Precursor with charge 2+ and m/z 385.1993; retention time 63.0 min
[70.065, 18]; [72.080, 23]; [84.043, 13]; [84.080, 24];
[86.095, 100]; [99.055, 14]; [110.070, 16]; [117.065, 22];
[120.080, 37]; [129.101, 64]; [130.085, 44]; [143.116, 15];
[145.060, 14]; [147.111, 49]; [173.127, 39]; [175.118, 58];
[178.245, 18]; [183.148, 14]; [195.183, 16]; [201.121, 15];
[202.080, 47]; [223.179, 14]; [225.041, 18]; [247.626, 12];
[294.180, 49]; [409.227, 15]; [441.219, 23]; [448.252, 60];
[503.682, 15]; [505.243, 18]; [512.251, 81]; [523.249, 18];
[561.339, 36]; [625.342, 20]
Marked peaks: 147.11 = y1, 294.18 = y2, 441.22 = y3, 512.25 = y4, 625.34 = y5, 145.06 = b2, 129.10 = y1-H2O, 130.09 = y1-NH3, 448.25 = y4-CH4SO, 561.34 = y5-CH4SO, 117.07 = a2, 173.13 = internal SL-CO, 201.12 = internal SL, 84.08 = immonium K-NH3, 86.10 = immonium L/I, 120.08 = immonium F
Top candidate: GSLAM[Oxidation]FK
Probability correct: 99%
Close rivals: none
Modified residues: oxidation on M5 | Chemical formula: C34H56N8O10S | Theoretical neutral mass: 768.3840 Da | Cleavages seen: 5 of 6 | Measured neutral mass: 768.384 Da

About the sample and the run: The sample: organism: Saccharomyces cerevisiae. Proteolysis was carried out with trypsin. Which fragmentation method? HCD.